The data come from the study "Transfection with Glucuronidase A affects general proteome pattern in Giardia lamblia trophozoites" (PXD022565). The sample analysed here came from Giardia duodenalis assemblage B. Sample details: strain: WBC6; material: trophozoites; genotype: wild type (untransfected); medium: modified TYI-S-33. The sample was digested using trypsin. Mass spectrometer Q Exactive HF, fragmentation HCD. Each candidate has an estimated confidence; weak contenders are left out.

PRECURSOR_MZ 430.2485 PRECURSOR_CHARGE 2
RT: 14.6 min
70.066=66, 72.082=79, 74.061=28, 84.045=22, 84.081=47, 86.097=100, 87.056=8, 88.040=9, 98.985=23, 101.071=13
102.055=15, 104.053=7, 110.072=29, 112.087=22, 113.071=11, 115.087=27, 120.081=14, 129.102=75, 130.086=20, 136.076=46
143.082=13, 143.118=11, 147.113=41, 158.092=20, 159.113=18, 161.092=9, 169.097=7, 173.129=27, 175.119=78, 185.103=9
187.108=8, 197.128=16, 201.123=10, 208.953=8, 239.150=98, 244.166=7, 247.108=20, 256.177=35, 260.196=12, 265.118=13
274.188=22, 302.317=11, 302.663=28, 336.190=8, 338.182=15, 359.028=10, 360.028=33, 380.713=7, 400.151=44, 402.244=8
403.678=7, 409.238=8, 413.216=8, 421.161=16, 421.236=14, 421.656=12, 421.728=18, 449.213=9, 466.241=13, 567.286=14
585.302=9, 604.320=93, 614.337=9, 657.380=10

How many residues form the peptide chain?
7 residues long.

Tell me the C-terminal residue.
That is arginine (R).

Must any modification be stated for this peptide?
No modification to report.

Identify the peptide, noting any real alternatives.
VRPFNAR (0.95)

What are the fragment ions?
70.066: imm P
72.082: imm V
87.056: imm N
112.087: imm R-NH3
120.081: imm F
158.092: y1-NH3
175.119: y1
239.150: b2-NH3
256.177: b2
302.663: y5²⁺
380.713: y6²⁺
604.320: y5
614.337: b5

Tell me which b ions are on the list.
b2 and b5.